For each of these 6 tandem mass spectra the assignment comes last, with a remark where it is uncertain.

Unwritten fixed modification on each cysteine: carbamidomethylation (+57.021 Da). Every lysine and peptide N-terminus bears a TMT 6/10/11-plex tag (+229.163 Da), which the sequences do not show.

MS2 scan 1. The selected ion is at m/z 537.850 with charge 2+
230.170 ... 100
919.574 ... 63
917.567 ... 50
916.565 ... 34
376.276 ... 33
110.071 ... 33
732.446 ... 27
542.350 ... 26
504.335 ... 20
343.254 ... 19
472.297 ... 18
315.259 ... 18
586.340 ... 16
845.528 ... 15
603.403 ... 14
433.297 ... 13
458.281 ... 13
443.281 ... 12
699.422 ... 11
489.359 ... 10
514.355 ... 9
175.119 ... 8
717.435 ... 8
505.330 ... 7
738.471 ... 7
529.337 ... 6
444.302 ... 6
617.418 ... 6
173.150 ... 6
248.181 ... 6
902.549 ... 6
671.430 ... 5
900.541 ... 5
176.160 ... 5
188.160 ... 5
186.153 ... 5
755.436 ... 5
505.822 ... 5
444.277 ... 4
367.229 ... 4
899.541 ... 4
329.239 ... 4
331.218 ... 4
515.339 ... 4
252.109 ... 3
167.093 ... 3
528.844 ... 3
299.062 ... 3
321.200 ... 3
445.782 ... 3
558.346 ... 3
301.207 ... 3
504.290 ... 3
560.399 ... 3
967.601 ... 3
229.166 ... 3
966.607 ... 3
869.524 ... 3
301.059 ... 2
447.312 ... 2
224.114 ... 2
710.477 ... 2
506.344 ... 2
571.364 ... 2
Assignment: unassigned

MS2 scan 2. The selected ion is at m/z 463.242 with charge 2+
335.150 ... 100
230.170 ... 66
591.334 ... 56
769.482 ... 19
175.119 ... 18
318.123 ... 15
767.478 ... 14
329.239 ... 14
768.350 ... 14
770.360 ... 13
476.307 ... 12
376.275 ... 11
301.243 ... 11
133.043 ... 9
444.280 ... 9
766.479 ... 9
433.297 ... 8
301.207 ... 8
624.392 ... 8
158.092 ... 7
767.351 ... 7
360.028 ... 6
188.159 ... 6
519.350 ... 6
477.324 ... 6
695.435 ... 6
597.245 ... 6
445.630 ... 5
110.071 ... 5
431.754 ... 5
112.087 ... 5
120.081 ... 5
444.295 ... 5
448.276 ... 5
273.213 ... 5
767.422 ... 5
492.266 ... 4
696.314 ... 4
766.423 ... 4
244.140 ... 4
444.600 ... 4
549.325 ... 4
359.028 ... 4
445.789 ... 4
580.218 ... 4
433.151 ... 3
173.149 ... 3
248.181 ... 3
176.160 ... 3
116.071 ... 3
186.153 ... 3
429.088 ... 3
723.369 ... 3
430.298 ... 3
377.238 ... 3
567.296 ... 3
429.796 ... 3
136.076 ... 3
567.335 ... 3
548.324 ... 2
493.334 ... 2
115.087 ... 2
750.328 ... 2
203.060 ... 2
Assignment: no confident match

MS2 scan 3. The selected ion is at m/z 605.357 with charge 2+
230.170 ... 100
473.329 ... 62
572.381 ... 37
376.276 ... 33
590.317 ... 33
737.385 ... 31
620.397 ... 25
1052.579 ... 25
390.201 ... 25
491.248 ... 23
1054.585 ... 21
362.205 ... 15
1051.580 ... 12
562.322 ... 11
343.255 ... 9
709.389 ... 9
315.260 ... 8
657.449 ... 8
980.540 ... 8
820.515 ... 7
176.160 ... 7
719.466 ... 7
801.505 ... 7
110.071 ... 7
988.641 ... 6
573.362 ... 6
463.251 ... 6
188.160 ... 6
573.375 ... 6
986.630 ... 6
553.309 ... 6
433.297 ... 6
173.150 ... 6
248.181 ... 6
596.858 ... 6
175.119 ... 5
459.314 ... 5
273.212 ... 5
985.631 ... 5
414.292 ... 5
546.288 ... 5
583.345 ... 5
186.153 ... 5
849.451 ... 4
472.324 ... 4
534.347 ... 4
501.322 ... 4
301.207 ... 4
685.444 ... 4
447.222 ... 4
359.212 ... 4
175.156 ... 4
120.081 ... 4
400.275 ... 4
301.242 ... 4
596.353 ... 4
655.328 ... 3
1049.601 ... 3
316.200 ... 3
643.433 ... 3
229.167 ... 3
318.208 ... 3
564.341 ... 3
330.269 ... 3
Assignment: no reliable match

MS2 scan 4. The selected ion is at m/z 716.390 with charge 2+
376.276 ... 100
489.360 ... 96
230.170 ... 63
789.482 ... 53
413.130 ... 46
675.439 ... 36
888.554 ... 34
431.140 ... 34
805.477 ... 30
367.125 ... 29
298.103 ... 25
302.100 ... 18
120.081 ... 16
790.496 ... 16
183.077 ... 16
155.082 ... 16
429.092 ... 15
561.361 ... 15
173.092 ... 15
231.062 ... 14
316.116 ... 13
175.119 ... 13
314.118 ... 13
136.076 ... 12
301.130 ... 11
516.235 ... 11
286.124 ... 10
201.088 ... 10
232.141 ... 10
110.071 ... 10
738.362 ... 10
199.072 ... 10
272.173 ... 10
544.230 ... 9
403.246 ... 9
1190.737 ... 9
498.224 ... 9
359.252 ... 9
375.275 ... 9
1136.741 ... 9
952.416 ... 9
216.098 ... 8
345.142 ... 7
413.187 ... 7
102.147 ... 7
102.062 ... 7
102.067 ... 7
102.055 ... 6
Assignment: unidentified

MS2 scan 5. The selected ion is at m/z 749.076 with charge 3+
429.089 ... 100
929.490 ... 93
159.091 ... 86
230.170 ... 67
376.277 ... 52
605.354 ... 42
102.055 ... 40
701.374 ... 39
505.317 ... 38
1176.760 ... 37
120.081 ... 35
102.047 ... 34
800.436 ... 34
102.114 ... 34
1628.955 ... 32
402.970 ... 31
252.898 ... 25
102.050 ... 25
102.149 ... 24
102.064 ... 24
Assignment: GDGLEVEWLALEVNDK
Estimated probability: 90%
Cleavages seen: 5 of 15 | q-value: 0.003 | Protein match: Protein FAM151A (Fam151a, Q642A7)
Fragment annotation: 376.277 (y1), 605.354 (y3), 701.374 (b5), 800.436 (b6), 929.490 (b7), 102.055 (imm E), 159.091 (imm W), 230.170 (intact tag)

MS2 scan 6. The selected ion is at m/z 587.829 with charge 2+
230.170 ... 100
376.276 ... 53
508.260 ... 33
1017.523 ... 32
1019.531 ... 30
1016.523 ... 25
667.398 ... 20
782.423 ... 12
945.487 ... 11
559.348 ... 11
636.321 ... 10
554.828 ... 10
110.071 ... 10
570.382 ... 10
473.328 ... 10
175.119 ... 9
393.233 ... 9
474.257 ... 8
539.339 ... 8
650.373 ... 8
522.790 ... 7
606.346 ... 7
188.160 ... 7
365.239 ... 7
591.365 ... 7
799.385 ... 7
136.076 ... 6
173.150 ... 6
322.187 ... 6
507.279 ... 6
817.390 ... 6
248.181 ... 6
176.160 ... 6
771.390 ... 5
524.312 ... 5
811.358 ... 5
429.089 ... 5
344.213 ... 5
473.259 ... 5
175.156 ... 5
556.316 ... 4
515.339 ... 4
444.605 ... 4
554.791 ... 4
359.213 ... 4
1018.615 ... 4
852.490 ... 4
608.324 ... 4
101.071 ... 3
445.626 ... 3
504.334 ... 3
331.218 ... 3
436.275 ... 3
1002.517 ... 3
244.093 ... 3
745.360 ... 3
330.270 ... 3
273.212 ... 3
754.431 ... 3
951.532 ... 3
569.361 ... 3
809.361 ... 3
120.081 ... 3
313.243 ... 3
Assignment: none found

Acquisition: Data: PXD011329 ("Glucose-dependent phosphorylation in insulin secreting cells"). organism=Rattus norvegicus. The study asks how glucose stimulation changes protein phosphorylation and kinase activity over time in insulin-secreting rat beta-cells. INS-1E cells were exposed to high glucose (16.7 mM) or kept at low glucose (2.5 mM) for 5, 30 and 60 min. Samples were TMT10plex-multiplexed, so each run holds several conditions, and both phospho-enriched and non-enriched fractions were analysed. Proteins were proteolysed with trypsin. The peptides were measured on LTQ Orbitrap Elite.